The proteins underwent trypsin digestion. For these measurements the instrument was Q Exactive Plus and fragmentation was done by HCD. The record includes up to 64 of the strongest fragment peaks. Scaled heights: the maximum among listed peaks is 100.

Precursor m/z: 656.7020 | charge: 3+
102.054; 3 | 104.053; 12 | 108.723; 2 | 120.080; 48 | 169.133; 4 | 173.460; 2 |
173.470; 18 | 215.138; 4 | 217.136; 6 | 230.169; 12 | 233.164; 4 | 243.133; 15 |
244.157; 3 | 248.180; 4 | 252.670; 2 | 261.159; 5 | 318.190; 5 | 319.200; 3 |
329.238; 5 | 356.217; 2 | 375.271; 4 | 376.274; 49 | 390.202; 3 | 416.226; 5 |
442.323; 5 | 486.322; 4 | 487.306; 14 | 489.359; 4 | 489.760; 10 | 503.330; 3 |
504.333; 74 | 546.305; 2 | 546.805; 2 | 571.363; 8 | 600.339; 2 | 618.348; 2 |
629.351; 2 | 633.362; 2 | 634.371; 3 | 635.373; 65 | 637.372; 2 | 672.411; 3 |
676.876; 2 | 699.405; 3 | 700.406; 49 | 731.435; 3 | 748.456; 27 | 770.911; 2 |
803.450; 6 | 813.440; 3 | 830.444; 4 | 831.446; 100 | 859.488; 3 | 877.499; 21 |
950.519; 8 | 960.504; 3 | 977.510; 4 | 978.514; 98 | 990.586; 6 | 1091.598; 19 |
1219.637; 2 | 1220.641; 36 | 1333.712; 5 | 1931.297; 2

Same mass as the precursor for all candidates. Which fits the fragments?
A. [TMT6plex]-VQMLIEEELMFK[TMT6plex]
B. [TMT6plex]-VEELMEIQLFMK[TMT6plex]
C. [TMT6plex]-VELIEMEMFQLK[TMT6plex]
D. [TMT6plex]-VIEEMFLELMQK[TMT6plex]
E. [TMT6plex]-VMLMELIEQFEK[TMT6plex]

[TMT6plex]-VIEEMFLELMQK[TMT6plex], listed as D. b and y ions with a match: 2 for A, 5 for B, 4 for C, 17 for D and 2 for E.

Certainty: secure
Matched peaks:
ion	m/z
b5	831.446
b6	978.514
y2	504.333
y3	635.373
y1	376.274
b4	700.406
immonium F	120.080
b8	1220.641
y4	748.456
y5	877.499
b7	1091.598
IE internal	243.133
y2-NH3	487.306
intact tag	230.169
immonium M	104.053
b3	571.363
a6	950.519
y6	990.586
a5	803.450
b1	329.238
y3++	318.190
b9	1333.712
FL internal	261.159
b2	442.323
IE-CO internal	215.138
FL-CO internal	233.164
y2-H2O	486.322
immonium E	102.054
FLE internal	390.202
y5-H2O	859.488
a4	672.411
b6-H2O	960.504
y2-NH3++	244.157
y4-NH3	731.435
b5-H2O	813.440
y2++	252.670
y3-NH3	618.348
LEL internal	356.217